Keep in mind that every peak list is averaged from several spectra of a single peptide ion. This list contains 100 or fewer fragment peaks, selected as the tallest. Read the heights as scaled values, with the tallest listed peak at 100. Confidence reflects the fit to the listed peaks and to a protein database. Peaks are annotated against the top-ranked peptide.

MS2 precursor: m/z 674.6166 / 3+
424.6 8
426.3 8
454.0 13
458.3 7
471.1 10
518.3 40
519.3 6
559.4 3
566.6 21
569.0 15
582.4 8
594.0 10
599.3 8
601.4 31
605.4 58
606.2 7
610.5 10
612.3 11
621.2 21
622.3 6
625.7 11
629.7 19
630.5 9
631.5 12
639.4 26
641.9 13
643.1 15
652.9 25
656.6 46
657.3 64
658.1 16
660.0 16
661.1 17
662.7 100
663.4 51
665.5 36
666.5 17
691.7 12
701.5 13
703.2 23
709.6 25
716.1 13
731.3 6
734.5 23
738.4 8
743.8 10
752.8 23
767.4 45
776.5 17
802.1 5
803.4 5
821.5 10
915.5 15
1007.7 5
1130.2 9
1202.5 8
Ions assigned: y4 518.3, y5 605.4, y6 734.5, y7 821.5, y9 1007.7, y10++ 569.0, y15++ 776.5, b6 599.3, b7 656.6, b12++ 601.4, b14++ 709.6, b15++ 752.8, y7-H2O 803.4, b6-NH3 582.4, b7-NH3 639.4, b18-H2O++ 915.5, y4 isotope 519.3
Peptide call: QENVGAGDDEDASESPM[Oxidation]VR (near certain)
Molecular formula: C78H124N24O37S
Share of listed intensity explained: 34%
From protein: Maintenance of telomere capping protein 1 (SPCC1322.09, O94548)
Order not fixed by the main ion series: Q1-V4, G5-A6, D11-A12, P16-R19

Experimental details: Organism(s): Schizosaccharomyces pombe. Peptide fragmentation: CID. Fragment tolerance: 0.5 m/z.